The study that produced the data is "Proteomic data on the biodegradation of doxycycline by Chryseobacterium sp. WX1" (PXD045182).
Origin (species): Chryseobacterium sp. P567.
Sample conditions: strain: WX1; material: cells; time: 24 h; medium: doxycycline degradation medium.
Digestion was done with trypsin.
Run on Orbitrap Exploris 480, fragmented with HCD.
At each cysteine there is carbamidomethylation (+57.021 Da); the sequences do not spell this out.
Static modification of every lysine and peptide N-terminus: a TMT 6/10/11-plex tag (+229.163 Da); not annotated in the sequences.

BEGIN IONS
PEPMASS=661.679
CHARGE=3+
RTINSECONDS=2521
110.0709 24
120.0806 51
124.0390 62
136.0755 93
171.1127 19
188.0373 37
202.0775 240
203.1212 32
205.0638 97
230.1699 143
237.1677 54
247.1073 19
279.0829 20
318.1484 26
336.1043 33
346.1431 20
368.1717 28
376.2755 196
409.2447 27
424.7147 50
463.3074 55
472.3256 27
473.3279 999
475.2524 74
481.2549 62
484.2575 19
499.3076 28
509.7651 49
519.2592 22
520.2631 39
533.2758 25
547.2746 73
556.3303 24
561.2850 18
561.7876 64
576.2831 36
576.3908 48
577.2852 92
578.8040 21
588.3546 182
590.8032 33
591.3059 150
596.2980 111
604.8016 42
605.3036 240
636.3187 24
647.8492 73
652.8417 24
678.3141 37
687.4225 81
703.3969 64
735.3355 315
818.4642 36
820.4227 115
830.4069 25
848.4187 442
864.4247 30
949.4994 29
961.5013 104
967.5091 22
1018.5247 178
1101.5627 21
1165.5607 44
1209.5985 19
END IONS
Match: MGEMGLLGM[+15.9949]MVDPK (confident)
Mods: oxidation on M9
Neutral mass: 1982.015 Da
Identified fragments:
- 376.28: y1
- 473.33: y2
- 237.17: y2++
- 588.35: y3
- 687.42: y4
- 818.46: y5
- 547.27: b3
- 678.31: b4
- 735.34: b5
- 848.42: b6
- 961.50: b7
- 1018.52: b8
- 1165.56: b9
- 830.41: b6-H2O
- 1101.56: b9-CH4SO
- 820.42: a6
- 171.11: internal GL
- 205.06: internal GM[+15.9949]
- 279.08: internal M[+15.9949]M
- 318.15: internal LGM[+15.9949]
- 336.10: internal GM[+15.9949]M
- 346.14: internal MVD
- 230.17: whole tag